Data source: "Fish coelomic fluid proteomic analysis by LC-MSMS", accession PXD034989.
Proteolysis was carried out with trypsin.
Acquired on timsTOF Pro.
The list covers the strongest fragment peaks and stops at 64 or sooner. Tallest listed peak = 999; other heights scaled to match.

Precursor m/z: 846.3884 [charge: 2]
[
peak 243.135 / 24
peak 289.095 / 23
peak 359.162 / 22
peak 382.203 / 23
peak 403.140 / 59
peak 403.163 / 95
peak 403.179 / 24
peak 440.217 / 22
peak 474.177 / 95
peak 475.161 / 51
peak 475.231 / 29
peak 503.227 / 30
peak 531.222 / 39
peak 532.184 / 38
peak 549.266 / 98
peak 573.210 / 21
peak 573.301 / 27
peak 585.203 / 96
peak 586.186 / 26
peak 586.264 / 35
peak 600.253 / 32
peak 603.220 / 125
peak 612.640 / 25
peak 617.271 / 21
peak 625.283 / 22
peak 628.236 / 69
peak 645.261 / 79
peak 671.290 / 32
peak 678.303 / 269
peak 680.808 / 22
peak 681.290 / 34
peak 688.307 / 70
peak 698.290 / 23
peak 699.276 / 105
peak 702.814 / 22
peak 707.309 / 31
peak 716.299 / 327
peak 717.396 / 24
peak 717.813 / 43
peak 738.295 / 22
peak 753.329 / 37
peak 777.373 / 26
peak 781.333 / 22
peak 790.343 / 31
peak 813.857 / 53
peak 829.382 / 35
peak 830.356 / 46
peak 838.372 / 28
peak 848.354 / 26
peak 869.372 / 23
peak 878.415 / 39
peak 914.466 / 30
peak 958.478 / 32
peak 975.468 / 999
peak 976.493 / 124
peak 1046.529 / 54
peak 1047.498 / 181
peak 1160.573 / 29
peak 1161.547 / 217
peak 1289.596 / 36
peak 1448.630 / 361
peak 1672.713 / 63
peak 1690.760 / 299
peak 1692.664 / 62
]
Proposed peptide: IEC[+57.0215]QNAPTVEEC[+57.0215]IK isolated at M+1
Confidence: 0.85
Competing matches: none of these (0.15)
Formula: C69H115N19O26S2 | Bonds covered: 9 of 13 | Observed mass: 1690.762 Da (M+1 peak) | Order not shown by the fragments: I1-E2, E11-K14
Assignments: 975.468: y8, 1448.630: y12, 716.299: b6, 1690.760: precursor, 678.303: y5, 699.276: b6-NH3, 549.266: y4, 403.163: b3, 645.261: b5, 688.307: a6, 628.236: b5-NH3, 403.140: internal C[+57.0215]QN, 1046.529: y9, 878.415: y7, 531.222: b4, 503.227: a4, 1160.573: y10, 777.373: y6, 243.135: b2, 289.095: internal C[+57.0215]Q, 698.290: b6-H2O, 617.271: a5